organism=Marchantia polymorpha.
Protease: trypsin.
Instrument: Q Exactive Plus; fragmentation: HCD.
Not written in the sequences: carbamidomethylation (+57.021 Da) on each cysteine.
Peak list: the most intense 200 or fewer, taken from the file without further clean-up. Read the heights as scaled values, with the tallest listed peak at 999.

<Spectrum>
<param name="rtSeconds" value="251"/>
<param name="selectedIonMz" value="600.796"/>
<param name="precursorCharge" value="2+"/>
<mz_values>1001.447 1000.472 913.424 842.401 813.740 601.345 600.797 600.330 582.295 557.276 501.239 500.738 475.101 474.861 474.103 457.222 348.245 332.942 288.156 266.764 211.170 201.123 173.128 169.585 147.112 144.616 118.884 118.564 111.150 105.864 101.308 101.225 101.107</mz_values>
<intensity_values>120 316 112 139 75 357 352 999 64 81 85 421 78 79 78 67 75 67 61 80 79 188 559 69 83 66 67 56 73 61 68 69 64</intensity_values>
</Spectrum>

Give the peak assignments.
101.107 imm(K)
147.112 y_1
173.128 a_2
201.123 b_2
288.156 b_3
457.222 y_8 2+
500.738 y_9 2+
501.239 y_9 2+ 13C
557.276 y_10 2+
600.797 p 2+
842.401 y_7
1000.472 y_9

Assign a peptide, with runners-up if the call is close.
SLSAGDEHKEK
Confidence in the match: 99%
Also possible: none

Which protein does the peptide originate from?
Uncharacterized protein (AXG93_786s1030, A0A176WKC5), residues 48 to 58.